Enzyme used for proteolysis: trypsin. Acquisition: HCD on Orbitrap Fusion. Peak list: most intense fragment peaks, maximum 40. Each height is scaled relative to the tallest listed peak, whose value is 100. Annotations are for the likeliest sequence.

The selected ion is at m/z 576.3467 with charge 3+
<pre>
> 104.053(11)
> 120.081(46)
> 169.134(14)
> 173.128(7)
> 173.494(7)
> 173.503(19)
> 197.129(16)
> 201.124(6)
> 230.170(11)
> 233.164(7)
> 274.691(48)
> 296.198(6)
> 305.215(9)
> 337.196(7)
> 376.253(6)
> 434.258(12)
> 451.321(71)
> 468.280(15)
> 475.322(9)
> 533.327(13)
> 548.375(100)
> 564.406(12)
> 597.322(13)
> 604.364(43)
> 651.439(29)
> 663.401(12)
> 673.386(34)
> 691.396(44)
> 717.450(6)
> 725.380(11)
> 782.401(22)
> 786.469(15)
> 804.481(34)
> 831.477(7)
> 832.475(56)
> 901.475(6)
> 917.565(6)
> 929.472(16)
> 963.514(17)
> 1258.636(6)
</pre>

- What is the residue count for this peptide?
  The peptide has 10 residues.

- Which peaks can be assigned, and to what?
  y1 +K(+304.21) at 451.32, y2 +P at 548.38, y2++ at 274.69, y3 +D at 663.40, b1 +(+304.21)-E at 434.26, b2 +V at 533.33, b3 +A at 604.36, b4 +S at 691.40, b5 +L at 804.48, b6 +L at 917.57, b4-H2O at 673.39, b5-H2O at 786.47, int(SL-CO) at 173.13, int(SL) at 201.12, F immonium at 120.08, intact tag at 305.22

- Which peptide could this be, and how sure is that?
  (+304.21)-EVASLLFDPK(+304.21) (confidence 0.99)

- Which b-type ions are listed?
  b1, b2, b3, b4, b5 and b6.

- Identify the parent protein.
  HEAT repeat-containing protein 1 (Heatr1, G3X9B1), residues 25 to 34.

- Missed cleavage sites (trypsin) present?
  No missed cleavages.

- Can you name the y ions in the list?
  y1, y2 and y3.